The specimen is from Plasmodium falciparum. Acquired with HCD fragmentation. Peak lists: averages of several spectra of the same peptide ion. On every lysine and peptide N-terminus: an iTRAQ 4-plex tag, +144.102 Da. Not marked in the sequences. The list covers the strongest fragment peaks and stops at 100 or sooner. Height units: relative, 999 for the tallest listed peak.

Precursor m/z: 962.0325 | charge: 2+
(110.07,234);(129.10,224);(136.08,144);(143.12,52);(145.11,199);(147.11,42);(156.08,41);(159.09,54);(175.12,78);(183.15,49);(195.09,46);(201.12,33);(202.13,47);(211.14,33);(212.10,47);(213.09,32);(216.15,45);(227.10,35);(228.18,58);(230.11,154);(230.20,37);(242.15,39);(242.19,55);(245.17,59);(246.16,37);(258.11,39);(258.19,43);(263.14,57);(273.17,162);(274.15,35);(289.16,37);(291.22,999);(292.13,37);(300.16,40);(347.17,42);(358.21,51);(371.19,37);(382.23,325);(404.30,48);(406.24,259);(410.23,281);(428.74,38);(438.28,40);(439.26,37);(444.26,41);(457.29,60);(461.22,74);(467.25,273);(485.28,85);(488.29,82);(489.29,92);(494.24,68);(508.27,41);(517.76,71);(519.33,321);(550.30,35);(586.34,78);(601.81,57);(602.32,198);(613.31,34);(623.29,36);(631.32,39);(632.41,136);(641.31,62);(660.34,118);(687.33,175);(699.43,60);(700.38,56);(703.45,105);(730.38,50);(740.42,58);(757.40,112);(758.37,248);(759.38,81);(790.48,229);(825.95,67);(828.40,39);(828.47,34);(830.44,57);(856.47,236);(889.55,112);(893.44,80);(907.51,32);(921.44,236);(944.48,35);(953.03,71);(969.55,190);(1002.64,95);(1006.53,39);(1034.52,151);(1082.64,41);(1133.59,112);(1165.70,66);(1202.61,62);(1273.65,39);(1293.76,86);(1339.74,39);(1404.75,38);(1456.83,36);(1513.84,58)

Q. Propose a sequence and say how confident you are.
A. GAHGYGAYLVSAILDK
Posterior probability: 99%

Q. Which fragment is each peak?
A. y1 at 291.22; a3 at 382.23; y3 at 519.33; b3 at 410.23; b4 at 467.25; y2 at 406.24; b7 at 758.37; b8 at 921.44; imm. H at 110.07; y6 at 790.48; intact tag at 145.11; b6 at 687.33; b2 at 273.17; b9 at 1034.52; imm. Y at 136.08; y4 at 632.41; b10 at 1133.59; y7 at 889.55; y5 at 703.45; y8 at 1002.64; y11 at 1293.76; b7 isotope at 759.38; a8 at 893.44; b8(2+) at 461.22; parent-H2O(2+) at 953.03; b9(2+) at 517.76; y14(2+) at 825.95; y9 at 1165.70; b11-H2O at 1202.61; a2 at 245.17; y13 at 1513.84; b11-H2O(2+) at 601.81; a7 at 730.38; b1 at 202.13; internal HG at 195.09; b12-H2O at 1273.65; a9 at 1006.53; b13 at 1404.75; internal YGA at 292.13; a4 at 439.26; y12 at 1456.83

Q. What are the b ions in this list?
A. b1, b2, b3, b4, b6, b7, b8, b9, b10 and b13.